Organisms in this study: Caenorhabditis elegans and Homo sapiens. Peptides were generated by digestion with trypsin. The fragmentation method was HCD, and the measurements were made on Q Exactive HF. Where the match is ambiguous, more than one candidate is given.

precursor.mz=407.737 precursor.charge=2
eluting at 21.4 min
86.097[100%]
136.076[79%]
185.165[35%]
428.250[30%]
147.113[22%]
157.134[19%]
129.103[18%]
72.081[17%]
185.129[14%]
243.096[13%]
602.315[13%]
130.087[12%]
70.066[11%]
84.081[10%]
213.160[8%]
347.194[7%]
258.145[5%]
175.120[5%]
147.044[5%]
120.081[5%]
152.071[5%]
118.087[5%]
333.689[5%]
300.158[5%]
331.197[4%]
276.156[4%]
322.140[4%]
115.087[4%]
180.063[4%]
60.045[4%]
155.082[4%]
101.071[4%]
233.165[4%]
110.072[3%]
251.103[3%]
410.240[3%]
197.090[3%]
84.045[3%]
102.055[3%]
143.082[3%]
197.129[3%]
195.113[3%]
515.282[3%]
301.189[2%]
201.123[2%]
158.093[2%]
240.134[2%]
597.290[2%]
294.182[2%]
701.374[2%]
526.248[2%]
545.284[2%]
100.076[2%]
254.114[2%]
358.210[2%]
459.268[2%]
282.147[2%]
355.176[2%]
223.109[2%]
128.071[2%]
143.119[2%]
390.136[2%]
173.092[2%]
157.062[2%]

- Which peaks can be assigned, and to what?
  y1+ +K	147.11
y3+ +PS	331.20
y4+ +P	428.25
y5+ +S	515.28
y5++	258.15
y6+ +S	602.32
b2+ +LV	213.16
y1-H2O+	129.10
y1-NH3+	130.09
y4-H2O+	410.24
a2+	185.17
PP internal	195.11
SPP internal	282.15
imm. S	60.05
imm. P	70.07
imm. V	72.08
imm. K-NH3	84.08
imm. L/I	86.10

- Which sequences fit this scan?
  LVSSPPSK
Confidence in the match: secure, 99%

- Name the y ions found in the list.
  y1, y3, y4, y5 and y6.

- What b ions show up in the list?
  b2.

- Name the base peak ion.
  That's imm. L/I at m/z 86.097, in other words the immonium ion of leucine or isoleucine.